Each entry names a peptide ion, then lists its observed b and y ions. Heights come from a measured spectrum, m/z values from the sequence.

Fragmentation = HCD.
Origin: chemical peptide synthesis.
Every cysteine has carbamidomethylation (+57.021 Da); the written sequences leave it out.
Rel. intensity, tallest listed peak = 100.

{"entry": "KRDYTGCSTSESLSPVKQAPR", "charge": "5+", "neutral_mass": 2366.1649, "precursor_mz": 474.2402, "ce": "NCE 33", "peakList": [[172.108, 1, "y3²⁺"], [175.119, 51, "y1"], [200.619, 5, "b3²⁺"], [236.137, 1, "y4²⁺"], [265.833, 5, "y7³⁺"], [272.172, 27, "y2"], [282.150, 2, "b4²⁺"], [285.203, 2, "b2"], [294.843, 1, "y8³⁺"], [300.185, 10, "y5²⁺"], [332.674, 3, "b5²⁺"], [343.209, 22, "y3"], [349.719, 8, "y6²⁺"], [361.185, 11, "b6²⁺"], [398.245, 96, "y7²⁺"], [400.230, 5, "b3"], [441.200, 26, "b7²⁺"], [441.761, 100, "y8²⁺"], [471.267, 44, "y4"], [484.716, 12, "b8²⁺"], [498.303, 15, "y9²⁺"], [535.240, 7, "b9²⁺"], [541.819, 57, "y10²⁺"], [563.294, 3, "b4"], [578.756, 5, "b10²⁺"], [599.362, 44, "y5"], [606.341, 21, "y11²⁺"], [643.278, 5, "b11²⁺"], [649.857, 26, "y12²⁺"], [664.341, 5, "b5"], [686.794, 6, "b12²⁺"], [698.431, 14, "y6"], [721.363, 5, "b6"], [795.484, 37, "y7"], [882.516, 13, "y8"]]}

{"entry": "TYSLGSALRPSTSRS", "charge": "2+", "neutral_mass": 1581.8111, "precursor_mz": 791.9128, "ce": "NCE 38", "peakList": [[106.050, 9, "y1"], [262.151, 7, "y2"], [265.118, 95, "b2"], [349.183, 6, "y3"], [352.150, 71, "b3"], [395.712, 5, "y7²⁺"], [450.231, 8, "y4"], [452.254, 8, "y8²⁺"], [487.773, 7, "y9²⁺"], [537.263, 6, "y5"], [559.799, 4, "y11²⁺"], [616.341, 22, "y12²⁺"], [634.315, 100, "y6"], [659.857, 21, "y13²⁺"], [739.392, 33, "b14²⁺"], [741.389, 9, "y14²⁺"], [949.510, 18, "b9"]]}

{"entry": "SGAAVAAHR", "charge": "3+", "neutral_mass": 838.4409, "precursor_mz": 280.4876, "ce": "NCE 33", "peakList": [[145.061, 30, "b2"], [156.593, 11, "y2²⁺"], [175.119, 93, "y1"], [216.098, 15, "b3"], [312.178, 17, "y2"], [383.215, 39, "y3"], [454.252, 100, "y4"], [553.320, 31, "y5"], [624.358, 17, "y6"]]}

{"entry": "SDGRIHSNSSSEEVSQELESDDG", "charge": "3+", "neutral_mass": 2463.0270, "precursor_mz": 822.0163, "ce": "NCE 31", "peakList": [[191.066, 37, "y2"], [203.066, 26, "b2"], [306.093, 11, "y3"], [529.273, 15, "b5"], [629.276, 38, "b12²⁺"], [666.332, 23, "b6"], [693.798, 100, "b13²⁺"], [743.332, 50, "b14²⁺"], [786.848, 29, "b15²⁺"], [850.877, 24, "b16²⁺"], [915.398, 64, "b17²⁺"], [971.940, 14, "b18²⁺"], [1036.462, 14, "b19²⁺"]]}

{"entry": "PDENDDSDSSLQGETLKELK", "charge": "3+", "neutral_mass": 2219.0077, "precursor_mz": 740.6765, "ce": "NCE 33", "peakList": [[147.113, 26, "y1"], [213.087, 35, "b2"], [260.197, 30, "y2"], [342.130, 18, "b3"], [366.237, 2, "y6²⁺"], [389.239, 13, "y3"], [430.758, 2, "y7²⁺"], [456.173, 12, "b4"], [459.269, 13, "y8²⁺"], [517.334, 25, "y4"], [523.298, 7, "y9²⁺"], [571.199, 26, "b5"], [579.840, 6, "y10²⁺"], [630.419, 11, "y5"], [666.872, 7, "y12²⁺"], [686.226, 25, "b6"], [731.466, 25, "y6"], [767.902, 9, "y14²⁺"], [773.258, 8, "b7"], [825.415, 10, "y15²⁺"], [860.509, 12, "y7"], [882.929, 9, "y16²⁺"], [888.285, 30, "b8"], [917.530, 100, "y8"], [939.950, 9, "y17²⁺"], [975.317, 7, "b9"], [980.916, 3, "b18²⁺"], [1004.471, 14, "y18²⁺"], [1045.589, 37, "y9"], [1061.985, 18, "y19²⁺"], [1158.673, 11, "y10"], [1245.705, 7, "y11"], [1332.737, 3, "y12"]]}

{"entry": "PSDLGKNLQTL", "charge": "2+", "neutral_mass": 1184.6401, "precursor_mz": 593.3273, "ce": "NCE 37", "peakList": [[132.102, 21, "y1"], [185.092, 37, "b2"], [233.150, 43, "y2"], [300.119, 100, "b3"], [356.685, 3, "b7²⁺"], [361.208, 4, "y3"], [413.203, 18, "b4"], [470.225, 15, "b5"], [477.256, 3, "b9²⁺"], [527.780, 1, "b10²⁺"], [588.335, 1, "y5"], [598.320, 21, "b6"], [712.362, 12, "b7"], [716.430, 4, "y6"], [773.452, 16, "y7"], [825.446, 18, "b8"], [886.536, 7, "y8"], [953.505, 8, "b9"], [1001.563, 6, "y9"], [1054.553, 3, "b10"], [1088.595, 12, "y10"]]}

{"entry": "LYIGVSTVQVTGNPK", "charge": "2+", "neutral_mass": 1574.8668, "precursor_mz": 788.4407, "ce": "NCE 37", "peakList": [[147.113, 22, "y1"], [244.166, 59, "y2"], [277.155, 100, "b2"], [358.208, 16, "y3"], [390.239, 4, "b3"], [415.230, 35, "y4"], [447.260, 7, "b4"], [516.278, 52, "y5"], [615.346, 32, "y6"], [743.405, 31, "y7"], [842.473, 20, "y8"], [943.521, 18, "y9"], [1030.553, 46, "y10"], [1129.621, 6, "y11"], [1186.643, 27, "y12"], [1299.727, 5, "y13"]]}

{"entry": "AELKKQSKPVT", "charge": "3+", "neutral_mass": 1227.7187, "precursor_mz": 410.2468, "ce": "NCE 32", "peakList": [[120.066, 82, "y1"], [201.087, 69, "b2"], [316.187, 72, "y3"], [394.237, 26, "y7²⁺"], [457.277, 51, "b8²⁺"], [458.285, 32, "y8²⁺"], [514.827, 100, "y9²⁺"], [579.348, 39, "y10²⁺"], [659.372, 31, "y6"], [787.467, 73, "y7"]]}

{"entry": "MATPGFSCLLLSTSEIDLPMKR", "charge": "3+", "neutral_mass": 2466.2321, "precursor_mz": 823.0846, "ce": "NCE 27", "peakList": [[175.119, 8, "y1"], [203.085, 20, "b2"], [266.157, 6, "y4²⁺"], [304.133, 18, "b3"], [322.699, 8, "y5²⁺"], [531.307, 19, "y4"], [595.316, 5, "y10²⁺"], [638.832, 5, "y11²⁺"], [644.391, 12, "y5"], [695.374, 7, "y12²⁺"], [751.916, 8, "y13²⁺"], [759.418, 17, "y6"], [872.502, 13, "y7"], [888.473, 18, "y15²⁺"], [931.989, 21, "y16²⁺"], [1001.545, 10, "y8"], [1005.524, 16, "y17²⁺"], [1034.034, 20, "y18²⁺"], [1082.561, 100, "y19²⁺"], [1088.577, 9, "y9"], [1133.084, 14, "y20²⁺"], [1168.603, 5, "y21²⁺"], [1189.625, 6, "y10"], [1276.657, 18, "y11"], [1389.741, 11, "y12"]]}

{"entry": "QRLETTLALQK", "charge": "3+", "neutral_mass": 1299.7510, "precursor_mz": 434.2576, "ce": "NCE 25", "peakList": [[147.113, 8, "y1"], [194.631, 1, "y3²⁺"], [199.629, 1, "b3²⁺"], [230.150, 4, "y4²⁺"], [264.150, 7, "b4²⁺"], [275.171, 13, "y2"], [285.167, 4, "b2"], [286.692, 11, "y5²⁺"], [314.674, 6, "b5²⁺"], [337.216, 4, "y6²⁺"], [365.198, 5, "b6²⁺"], [387.740, 1, "y7²⁺"], [388.255, 28, "y3"], [398.251, 3, "b3"], [421.740, 3, "b7²⁺"], [457.259, 2, "b8²⁺"], [459.293, 100, "y4"], [527.294, 25, "b4"], [572.377, 57, "y5"], [586.854, 2, "y10²⁺"], [628.341, 22, "b5"], [673.424, 19, "y6"], [729.389, 33, "b6"], [774.472, 7, "y7"], [842.473, 4, "b7"], [903.515, 1, "y8"], [913.510, 3, "b8"], [1026.594, 1, "b9"]]}

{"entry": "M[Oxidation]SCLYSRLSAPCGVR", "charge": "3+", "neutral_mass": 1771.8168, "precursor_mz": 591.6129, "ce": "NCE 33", "peakList": [[175.119, 38, "y1"], [235.075, 12, "b2"], [246.123, 8, "y4²⁺"], [294.650, 25, "y5²⁺"], [331.209, 5, "y3"], [395.105, 13, "b3"], [491.239, 9, "y4"], [508.277, 4, "y9²⁺"], [551.793, 36, "y10²⁺"], [588.292, 43, "y5"], [633.325, 100, "y11²⁺"], [659.329, 11, "y6"], [689.867, 74, "y12²⁺"], [746.361, 12, "y7"], [769.882, 79, "y13²⁺"], [813.398, 49, "y14²⁺"], [859.445, 16, "y8"], [1027.470, 3, "b8"]]}

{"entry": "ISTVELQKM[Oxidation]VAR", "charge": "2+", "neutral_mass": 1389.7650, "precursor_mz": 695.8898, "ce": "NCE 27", "peakList": [[175.119, 27, "y1"], [201.123, 22, "b2"], [246.156, 12, "y2"], [302.171, 13, "b3"], [345.224, 12, "y3"], [401.239, 9, "b4"], [431.252, 4, "y7²⁺"], [492.260, 24, "y4"], [495.774, 23, "y8²⁺"], [530.282, 24, "b5"], [545.308, 40, "y9²⁺"], [595.832, 100, "y10²⁺"], [620.355, 39, "y5"], [639.348, 100, "y11²⁺"], [643.366, 8, "b6"], [748.413, 61, "y6"], [771.425, 7, "b7"], [861.497, 62, "y7"], [899.520, 4, "b8"], [990.540, 75, "y8"], [1046.555, 4, "b9"], [1089.609, 22, "y9"], [1145.623, 6, "b10"], [1190.656, 16, "y10"], [1216.661, 8, "b11"], [1277.688, 4, "y11"]]}